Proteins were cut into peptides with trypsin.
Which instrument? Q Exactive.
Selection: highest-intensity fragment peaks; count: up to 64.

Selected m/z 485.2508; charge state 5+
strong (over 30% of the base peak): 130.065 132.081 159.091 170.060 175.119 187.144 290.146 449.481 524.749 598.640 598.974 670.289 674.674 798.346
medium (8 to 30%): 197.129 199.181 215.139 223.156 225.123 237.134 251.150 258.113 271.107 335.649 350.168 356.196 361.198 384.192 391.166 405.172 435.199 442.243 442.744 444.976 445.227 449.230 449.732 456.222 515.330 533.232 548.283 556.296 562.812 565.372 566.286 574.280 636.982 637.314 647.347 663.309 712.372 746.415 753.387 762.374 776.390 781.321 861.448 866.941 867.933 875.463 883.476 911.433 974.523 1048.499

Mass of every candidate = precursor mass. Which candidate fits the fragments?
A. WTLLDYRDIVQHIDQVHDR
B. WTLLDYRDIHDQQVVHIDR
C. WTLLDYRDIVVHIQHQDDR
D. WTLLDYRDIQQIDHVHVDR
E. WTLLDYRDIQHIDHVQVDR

Chosen: C (WTLLDYRDIVVHIQHQDDR). b and y ions with a match: 7 for A, 6 for B, 17 for C, 7 for D and 7 for E.

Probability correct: 99%
Peak identities: 290.146 -> y2, 159.091 -> immonium W, 187.144 -> internal-TL-CO, 598.974 -> y14^3+i, 175.119 -> y1, 670.289 -> y5, 798.346 -> y6, 598.640 -> y14^3, 674.674 -> y16^3, 524.749 -> y8^2, 911.433 -> y7, 533.232 -> y4, 637.314 -> y15^3+i, 548.283 -> internal-LDYR, 456.222 -> y7^2, 405.172 -> y3, 781.321 -> y6-NH3, 258.113 -> y4-H2O^2, 574.280 -> y9^2, 223.156 -> internal-HI-CO, 435.199 -> internal-DYR, 335.649 -> y5^2, 350.168 -> y8^3, 197.129 -> internal-TL-H2O, 215.139 -> internal-TL, 636.982 -> y15^3, 712.372 -> y17^3, 237.134 -> internal-VH, 251.150 -> internal-HI, 391.166 -> y6-NH3^2, 1048.499 -> y8